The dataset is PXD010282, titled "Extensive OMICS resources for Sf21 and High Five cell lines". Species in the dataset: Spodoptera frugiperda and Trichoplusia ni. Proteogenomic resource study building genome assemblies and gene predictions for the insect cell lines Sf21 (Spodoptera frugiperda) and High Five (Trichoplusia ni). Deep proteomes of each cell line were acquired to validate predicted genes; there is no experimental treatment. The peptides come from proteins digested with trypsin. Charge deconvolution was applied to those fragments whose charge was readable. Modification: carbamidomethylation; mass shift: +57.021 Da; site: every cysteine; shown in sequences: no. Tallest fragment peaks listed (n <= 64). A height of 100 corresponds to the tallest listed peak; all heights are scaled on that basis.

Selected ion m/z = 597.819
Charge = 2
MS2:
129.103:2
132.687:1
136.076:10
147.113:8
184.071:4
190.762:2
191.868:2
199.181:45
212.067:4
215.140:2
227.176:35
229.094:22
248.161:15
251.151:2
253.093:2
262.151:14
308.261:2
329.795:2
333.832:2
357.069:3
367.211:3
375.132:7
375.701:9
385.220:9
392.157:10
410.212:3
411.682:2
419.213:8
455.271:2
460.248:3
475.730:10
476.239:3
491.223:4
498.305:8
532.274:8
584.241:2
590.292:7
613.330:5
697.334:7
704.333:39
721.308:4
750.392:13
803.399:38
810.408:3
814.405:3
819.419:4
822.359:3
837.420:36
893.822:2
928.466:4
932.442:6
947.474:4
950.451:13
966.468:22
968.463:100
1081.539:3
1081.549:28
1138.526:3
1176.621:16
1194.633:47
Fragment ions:
y8 968.463
parent 1194.633
a2 199.181
y7 837.420
b2 227.176
y9 1081.549
y2 248.161
y6 750.392
y8-H2O 950.451
y8-H2O++ 475.730
y6++ 375.701
y3 385.220
y4 498.305
y1 147.113
y7++ 419.213
y9-H2O++ 532.274
b6 697.334
y5 613.330
y7-H2O 819.419
b8 947.474
y3-H2O 367.211
b7 810.408
y7-H2O++ 410.212
internal-HD 253.093
internal-IH 251.151
y1-H2O 129.103
Peptide call: ILMSHDIHTK - almost certain, 99%
Molecular formula: C52H87N15O15S; Matched intensity: 63%; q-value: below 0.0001; Stretches of unproven order: none